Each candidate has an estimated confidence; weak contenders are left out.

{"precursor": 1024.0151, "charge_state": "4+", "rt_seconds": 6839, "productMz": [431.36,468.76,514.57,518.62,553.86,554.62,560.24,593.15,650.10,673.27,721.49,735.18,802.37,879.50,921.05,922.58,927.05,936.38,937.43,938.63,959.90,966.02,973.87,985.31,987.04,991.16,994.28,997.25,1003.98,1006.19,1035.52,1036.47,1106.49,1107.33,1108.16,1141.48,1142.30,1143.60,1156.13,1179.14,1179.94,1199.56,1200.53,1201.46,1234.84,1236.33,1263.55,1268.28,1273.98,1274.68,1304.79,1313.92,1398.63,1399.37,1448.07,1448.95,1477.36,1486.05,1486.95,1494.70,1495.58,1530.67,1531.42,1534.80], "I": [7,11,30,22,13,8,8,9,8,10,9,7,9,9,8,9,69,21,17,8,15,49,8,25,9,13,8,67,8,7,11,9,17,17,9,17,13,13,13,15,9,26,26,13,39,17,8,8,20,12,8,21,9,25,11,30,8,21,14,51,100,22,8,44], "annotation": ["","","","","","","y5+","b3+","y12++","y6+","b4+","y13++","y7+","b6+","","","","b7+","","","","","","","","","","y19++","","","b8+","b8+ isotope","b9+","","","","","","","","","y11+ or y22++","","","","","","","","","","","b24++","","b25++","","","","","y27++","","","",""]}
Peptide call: [TMT6plex]-SLYQSAGVAPESFEYIEAHGTGTK[Acetyl]VGDPQELNGITR - fairly confident
Molecular formula: C177[13C]4H279N46[15N]O61
Monoisotopic mass: 4092.0279 Da
Intensity explained: 25%
Cleavages seen: 13 of 35
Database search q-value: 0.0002

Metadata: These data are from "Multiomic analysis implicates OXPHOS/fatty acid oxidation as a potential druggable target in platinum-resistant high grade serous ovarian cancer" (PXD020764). Source species: Homo sapiens. Proteins were subjected to digestion with trypsin. Measured on Orbitrap Fusion (CID). Fragments were measured at unit resolution, so match them within 0.5 m/z.